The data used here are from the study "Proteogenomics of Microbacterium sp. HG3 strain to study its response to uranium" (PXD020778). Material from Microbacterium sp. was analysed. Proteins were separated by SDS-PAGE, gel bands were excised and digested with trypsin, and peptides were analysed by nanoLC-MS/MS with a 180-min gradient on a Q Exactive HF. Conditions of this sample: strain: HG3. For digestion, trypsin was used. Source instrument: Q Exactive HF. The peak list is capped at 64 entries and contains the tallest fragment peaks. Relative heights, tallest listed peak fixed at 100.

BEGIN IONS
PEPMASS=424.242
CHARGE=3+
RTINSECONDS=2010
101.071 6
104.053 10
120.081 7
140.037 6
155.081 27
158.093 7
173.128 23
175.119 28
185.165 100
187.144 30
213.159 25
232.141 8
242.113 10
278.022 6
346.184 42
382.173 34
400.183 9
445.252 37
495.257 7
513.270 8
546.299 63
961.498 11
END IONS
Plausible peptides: {"IVPGSGTITVNGR": "70%", "LVPGSGTITVNGR": "30%"}
The sequence fits with Ile and with Leu.
Measured neutral mass: 1269.704 Da
Fragment ions (best match):
y1	175.119
y2	232.141
y3	346.184
y4	445.252
y5	546.299
y10	961.498
b2	213.159
y1-NH3	158.093
a2	185.165
int. PG	155.081
int. PGS	242.113
int. PGSGT	400.183
int. PGSGTI	513.270